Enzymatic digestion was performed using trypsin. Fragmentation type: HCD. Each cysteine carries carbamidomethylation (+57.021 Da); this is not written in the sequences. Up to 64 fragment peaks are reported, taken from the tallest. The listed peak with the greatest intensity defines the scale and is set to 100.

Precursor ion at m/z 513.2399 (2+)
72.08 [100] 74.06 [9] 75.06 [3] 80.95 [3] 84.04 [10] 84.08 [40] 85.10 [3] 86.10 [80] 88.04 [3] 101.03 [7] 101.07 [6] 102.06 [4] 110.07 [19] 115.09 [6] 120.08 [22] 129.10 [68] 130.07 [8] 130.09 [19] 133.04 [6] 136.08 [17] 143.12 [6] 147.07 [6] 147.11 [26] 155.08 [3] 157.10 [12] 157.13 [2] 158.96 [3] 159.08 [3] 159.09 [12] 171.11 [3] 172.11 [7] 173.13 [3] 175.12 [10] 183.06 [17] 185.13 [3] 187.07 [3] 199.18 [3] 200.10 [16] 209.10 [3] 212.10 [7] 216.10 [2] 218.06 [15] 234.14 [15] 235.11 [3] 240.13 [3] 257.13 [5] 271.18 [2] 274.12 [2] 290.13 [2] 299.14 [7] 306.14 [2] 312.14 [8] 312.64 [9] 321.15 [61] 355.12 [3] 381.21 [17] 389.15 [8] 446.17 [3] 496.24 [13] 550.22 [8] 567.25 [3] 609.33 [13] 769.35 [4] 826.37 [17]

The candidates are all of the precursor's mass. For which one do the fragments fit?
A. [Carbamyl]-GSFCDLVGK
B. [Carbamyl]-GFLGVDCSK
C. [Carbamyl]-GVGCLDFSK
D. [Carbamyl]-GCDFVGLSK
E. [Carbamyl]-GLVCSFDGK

It's C: [Carbamyl]-GVGCLDFSK. Series b and y, matched ions: 2 for A, 3 for B, 10 for C, 3 for D and 2 for E.

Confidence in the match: near certain
Peaks accounted for:
y1: 147.11
y2: 234.14
y3: 381.21
y4: 496.24
y5: 609.33
y6: 769.35
y7: 826.37
b1: 101.03
b2: 200.10
b3: 257.13
y1-H2O: 129.10
y1-NH3: 130.09
a2: 172.11
VG internal: 157.10
GC internal: 218.06
FS internal: 235.11
CL internal: 274.12
CLD internal: 389.15
GCLD internal: 446.17
immonium V: 72.08
immonium K-NH3: 84.08
immonium L/I: 86.10
immonium D: 88.04
immonium F: 120.08
immonium C(cam): 133.04